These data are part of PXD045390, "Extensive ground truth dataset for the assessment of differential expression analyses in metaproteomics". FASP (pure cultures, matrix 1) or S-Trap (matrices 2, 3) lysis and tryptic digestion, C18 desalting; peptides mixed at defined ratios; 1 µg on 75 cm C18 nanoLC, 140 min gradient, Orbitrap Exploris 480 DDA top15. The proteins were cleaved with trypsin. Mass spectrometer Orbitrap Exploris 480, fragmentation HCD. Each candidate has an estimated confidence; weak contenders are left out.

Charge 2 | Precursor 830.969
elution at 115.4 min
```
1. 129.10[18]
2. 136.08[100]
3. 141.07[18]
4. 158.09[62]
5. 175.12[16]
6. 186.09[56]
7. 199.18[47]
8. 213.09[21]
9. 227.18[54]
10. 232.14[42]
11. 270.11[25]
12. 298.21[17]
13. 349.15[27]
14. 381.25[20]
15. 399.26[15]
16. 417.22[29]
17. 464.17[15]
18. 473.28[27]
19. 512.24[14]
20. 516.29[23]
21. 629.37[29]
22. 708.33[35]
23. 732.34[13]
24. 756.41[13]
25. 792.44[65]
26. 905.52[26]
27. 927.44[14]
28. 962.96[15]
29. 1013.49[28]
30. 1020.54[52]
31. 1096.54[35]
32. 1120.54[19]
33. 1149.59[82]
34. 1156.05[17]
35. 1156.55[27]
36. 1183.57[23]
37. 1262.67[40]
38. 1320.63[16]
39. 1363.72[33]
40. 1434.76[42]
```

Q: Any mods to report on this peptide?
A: No, nothing to report.

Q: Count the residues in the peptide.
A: Length: 14 residues.

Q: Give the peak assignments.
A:
y1 +R: 175.12
y3 +QN: 417.22
y4 +V: 516.29
y5 +L: 629.37
y6 +Y: 792.44
y7 +I: 905.52
y8 +D: 1020.54
y9 +E: 1149.59
y10 +L: 1262.67
y11 +T: 1363.72
y12 +A: 1434.76
b2 +IL: 227.18
b3 +A: 298.21
b4 +T: 399.26
b7 +LED: 756.41
y1-NH3: 158.09
b4-H2O: 381.25
a2: 199.18
imm. Y: 136.08

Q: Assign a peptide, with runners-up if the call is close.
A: {"ILATLEDIYLVQNR": 0.99}
Probably co-isolated: NAYDYGPDLADVTAEYVAAHSPYKPYTDGR/4 at m/z 830.64, with b2 186.09, y2 232.14, b3 349.15, y6 708.33, y9 1096.54, y10 1183.57, y11 1320.63